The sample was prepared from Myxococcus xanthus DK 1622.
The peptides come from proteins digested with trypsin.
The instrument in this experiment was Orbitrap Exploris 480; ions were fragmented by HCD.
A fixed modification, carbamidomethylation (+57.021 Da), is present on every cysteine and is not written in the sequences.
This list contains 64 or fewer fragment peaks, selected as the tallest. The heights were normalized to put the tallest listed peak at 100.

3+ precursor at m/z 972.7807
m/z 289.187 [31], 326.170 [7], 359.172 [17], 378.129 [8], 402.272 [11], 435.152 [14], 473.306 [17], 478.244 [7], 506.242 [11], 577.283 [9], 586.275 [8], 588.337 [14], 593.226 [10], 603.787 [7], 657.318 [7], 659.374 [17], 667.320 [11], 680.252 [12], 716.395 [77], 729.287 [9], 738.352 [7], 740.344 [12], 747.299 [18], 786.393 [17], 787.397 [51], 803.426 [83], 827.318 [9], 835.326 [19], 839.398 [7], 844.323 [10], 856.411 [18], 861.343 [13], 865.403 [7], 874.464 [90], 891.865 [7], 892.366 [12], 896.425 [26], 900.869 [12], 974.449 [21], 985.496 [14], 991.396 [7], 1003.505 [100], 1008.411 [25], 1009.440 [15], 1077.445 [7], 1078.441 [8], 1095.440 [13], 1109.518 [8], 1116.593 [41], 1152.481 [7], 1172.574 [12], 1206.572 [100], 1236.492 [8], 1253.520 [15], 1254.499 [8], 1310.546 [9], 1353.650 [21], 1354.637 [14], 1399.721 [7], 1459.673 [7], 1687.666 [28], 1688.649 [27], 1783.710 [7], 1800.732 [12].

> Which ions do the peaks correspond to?
- y3 +AAK, 289.187
- y4 +L, 402.272
- y5 +A, 473.306
- y6 +D, 588.337
- y7 +A, 659.374
- y8 +G, 716.395
- y9 +S, 803.426
- y10 +A, 874.464
- y11 +E, 1003.505
- y12 +L, 1116.593
- b7, 747.299
- b8 +N, 861.343
- b9 +F, 1008.411
- b10 +S, 1095.440
- b12 +GT, 1253.520
- b16, 1687.666
- b17 +L, 1800.732
- y9-NH3, 786.393
- y11-H2O, 985.496
- b3-H2O, 326.170
- b7-H2O, 729.287
- b8-NH3, 844.323
- b12-NH3, 1236.492
- b17-NH3, 1783.710
- internal FDD, 378.129
- internal GFDD, 435.152

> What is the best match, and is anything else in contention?
  ITEGCGENFSGTGFDDLLEASGADALAAK (prob. 0.99)
Likely also present: FSPNFFPPEEMTFVEK/2 at m/z 973.46, with b6 740.344, y9 1109.518, y10 1206.572, y11 1353.650